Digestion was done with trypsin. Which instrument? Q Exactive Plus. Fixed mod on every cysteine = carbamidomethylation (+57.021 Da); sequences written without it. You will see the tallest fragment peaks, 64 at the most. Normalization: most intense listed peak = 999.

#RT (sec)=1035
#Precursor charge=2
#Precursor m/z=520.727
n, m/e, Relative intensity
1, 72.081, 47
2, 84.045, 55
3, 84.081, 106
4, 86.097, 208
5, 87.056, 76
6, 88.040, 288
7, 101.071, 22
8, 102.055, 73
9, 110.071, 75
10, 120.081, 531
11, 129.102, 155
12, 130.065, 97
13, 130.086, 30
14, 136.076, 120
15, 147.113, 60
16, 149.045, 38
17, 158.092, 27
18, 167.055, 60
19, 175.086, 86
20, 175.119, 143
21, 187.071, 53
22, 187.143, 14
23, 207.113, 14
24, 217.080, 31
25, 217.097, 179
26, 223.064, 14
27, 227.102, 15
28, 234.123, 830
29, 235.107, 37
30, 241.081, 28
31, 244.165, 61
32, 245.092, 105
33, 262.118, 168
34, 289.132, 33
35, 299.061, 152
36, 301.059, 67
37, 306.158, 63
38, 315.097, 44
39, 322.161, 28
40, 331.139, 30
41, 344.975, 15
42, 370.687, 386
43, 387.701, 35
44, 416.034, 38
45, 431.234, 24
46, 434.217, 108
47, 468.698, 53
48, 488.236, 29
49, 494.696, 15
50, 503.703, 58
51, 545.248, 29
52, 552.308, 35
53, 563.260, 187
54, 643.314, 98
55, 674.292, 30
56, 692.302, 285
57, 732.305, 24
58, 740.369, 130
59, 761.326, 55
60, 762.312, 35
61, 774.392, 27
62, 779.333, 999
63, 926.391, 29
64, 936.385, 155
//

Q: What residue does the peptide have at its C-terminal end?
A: That is arginine (R).

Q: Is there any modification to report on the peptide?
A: None to report.

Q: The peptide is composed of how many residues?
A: Number of residues: 8.

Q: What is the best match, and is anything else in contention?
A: NFSEEQMR, 0.99

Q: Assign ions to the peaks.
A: 779.333 is y6, 234.123 is a2, 120.081 is Imm-F, 692.302 is y5, 563.260 is y4, 217.097 is internal FS-18, 262.118 is b2, 175.119 is y1, 434.217 is y3, 245.092 is b2-17, 87.056 is a1, 102.055 is Imm-E, 306.158 is y2, 84.045 is Imm-E-18, 761.326 is y6-18, 235.107 is internal FS, 762.312 is y6-17, 289.132 is y2-17, 217.080 is internal SE, 674.292 is y5-18, 331.139 is b3-18, 545.248 is y4-18, 158.092 is y1-17, 101.071 is Imm-Q, 207.113 is internal FS-28

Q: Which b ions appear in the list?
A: b2.

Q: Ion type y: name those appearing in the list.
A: y1, y2, y3, y4, y5 and y6.

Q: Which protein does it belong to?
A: Transgelin (NEZAVI_LOCUS11602, A0A9P0HJH0), residues 179 to 186.

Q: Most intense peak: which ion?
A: The peak at m/z 779.333 belongs to y6, i.e. the last 6 residues (SEEQMR), charge 1+.